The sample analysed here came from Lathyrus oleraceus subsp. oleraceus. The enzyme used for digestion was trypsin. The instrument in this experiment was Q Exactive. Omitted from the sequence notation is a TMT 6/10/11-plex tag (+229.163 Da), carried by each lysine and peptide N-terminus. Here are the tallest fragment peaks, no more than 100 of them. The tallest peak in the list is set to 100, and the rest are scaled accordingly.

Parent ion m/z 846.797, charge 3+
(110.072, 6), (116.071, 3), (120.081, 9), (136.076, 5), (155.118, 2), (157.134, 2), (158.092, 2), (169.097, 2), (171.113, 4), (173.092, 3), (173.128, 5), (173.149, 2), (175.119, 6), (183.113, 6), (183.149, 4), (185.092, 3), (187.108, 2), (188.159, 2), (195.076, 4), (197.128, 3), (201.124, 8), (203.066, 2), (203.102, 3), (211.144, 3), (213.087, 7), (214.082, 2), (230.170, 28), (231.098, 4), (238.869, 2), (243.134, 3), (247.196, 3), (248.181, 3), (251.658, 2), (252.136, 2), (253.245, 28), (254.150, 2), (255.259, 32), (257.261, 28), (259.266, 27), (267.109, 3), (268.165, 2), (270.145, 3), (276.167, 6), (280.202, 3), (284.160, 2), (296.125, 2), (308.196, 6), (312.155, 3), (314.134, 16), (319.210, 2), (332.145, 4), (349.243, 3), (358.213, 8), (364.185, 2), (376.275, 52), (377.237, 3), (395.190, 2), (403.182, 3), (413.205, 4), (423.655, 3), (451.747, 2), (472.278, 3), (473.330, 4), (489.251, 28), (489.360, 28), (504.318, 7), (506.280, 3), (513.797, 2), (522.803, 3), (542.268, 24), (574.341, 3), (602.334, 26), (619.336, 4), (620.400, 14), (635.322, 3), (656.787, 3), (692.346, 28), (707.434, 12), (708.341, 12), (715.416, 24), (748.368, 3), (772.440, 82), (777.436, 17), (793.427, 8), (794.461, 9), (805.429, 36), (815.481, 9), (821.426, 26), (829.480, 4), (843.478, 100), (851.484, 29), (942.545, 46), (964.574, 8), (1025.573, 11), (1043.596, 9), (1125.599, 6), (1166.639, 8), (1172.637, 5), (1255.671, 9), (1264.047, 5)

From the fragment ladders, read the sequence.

In neutral form, the 3+ precursor at m/z 846.797 has a mass of 2537.369 Da.

Stepping through the y ions from the C-terminus, beginning from water plus a proton (19.018):
y1 376.275: +357.257 = K(+229.16)
y2 489.360: +113.085 = L/I
y3 620.400: +131.040 = M
y4 707.434: +87.034 = S
y5 794.461: +87.027 = S
y6 851.484: +57.023 = G
y7 964.574: +113.090 = L/I
y9 1166.639: +202.065 = maybe A + M, or C + V, or D + S; order not shown
From the last y ion up to MH+: 1371.74 = a gap, not read here

Stepping through the b ions from the N-terminus, beginning from a proton (1.007):
b 489.251: +488.244 = maybe M + Q, after taking off the terminal +229.16; order not shown
b 602.334: +113.083 = L/I
b 715.416: +113.082 = L/I
b 772.440: +57.024 = G
b 843.478: +71.038 = A
b 942.545: +99.067 = V
b 1043.596: +101.051 = T
b 1172.637: +129.041 = E

Joining the ladders at b 1172.637 and y 1166.639: 200.11 = maybe L/I + S, or T + V; order not shown

The steps fix [488.244 Da]LLGAVTE[200.11 Da][202.065 Da]LGSSMLK, where a mass stands for residues that they leave open. Mass does not tell L from I, so L stands for either.

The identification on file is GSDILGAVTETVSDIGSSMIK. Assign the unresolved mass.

(+229.16)-GSD weighs 488.243, for the gap of 488.244.
TV weighs 200.116, for the gap of 200.11.
SD weighs 202.059, for the gap of 202.065.
Peptide mass: 2537.366 Da (calculated).

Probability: 99%
Marked peaks: int VS-H2O = 169.097 | int LG = 171.113 | int VT-CO = 173.128 | int VT-H2O = 183.113 | int VS = 187.108 | int VT = 201.124 | int SD = 203.066 | int TE-CO = 203.102 | int TE-H2O = 213.087 | cleaved tag = 230.170 | int TE = 231.098 | int TET-H2O = 314.134 | int TET = 332.145 | y_1 = 376.275 | int TVSD = 403.182 | b_3 = 489.251 | y_2 = 489.360 | a_4 = 574.341 | b_4 = 602.334 | y_3 = 620.400 | y_4 = 707.434 | b_5 = 715.416 | b_6 = 772.440 | y_5-NH3 = 777.436 | y_5 = 794.461 | a_7 = 815.481 | b_7 = 843.478 | y_6 = 851.484 | b_8 = 942.545 | y_7 = 964.574 | y_18^2 = 1025.573 | b_9 = 1043.596 | y_9 = 1166.639 | b_10 = 1172.637 | b_11-H2O = 1255.671